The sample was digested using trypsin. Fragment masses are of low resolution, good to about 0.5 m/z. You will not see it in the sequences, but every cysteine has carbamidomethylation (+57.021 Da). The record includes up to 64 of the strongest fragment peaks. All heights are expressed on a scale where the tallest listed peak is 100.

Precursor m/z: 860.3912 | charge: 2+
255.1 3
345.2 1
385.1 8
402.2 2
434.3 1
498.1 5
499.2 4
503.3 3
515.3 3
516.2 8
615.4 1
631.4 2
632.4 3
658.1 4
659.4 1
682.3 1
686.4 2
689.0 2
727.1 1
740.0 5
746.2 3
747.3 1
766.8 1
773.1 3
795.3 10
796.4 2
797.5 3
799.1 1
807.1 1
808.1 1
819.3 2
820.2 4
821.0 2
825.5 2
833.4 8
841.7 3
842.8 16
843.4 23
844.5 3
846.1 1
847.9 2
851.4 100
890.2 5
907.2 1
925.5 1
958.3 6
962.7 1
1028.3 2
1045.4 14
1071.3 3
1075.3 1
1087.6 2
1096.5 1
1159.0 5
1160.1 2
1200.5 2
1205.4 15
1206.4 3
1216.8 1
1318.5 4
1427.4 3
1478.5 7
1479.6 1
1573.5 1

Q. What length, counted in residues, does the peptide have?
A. Residue count: 13.

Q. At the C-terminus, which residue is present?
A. Residue: lysine (K).

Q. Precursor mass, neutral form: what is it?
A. M = (m/z − 1.00728) × 2 = 1718.768 Da.

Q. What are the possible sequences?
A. QICLCSYYENLEK
ID confidence: very high, 99%

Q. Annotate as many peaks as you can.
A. {"503.3": "y4", "632.4": "y5 +E", "795.3": "y6 +Y", "958.3": "y7 +Y", "1045.4": "y8 +S", "1205.4": "y9 +C", "1318.5": "y10 +L", "1478.5": "y11 +C", "740.0": "y11++", "515.3": "b4", "385.1": "b3-NH3", "498.1": "b4-NH3", "658.1": "b5-NH3", "1071.3": "b8-NH3", "1427.4": "b11-NH3", "851.4": "prec-H2O++", "1206.4": "y9 isotope", "1479.6": "y11 isotope"}

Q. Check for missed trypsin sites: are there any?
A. There are none.

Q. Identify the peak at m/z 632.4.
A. mz=632.4; ion=y5; description=the last 5 residues (ENLEK), charge 1+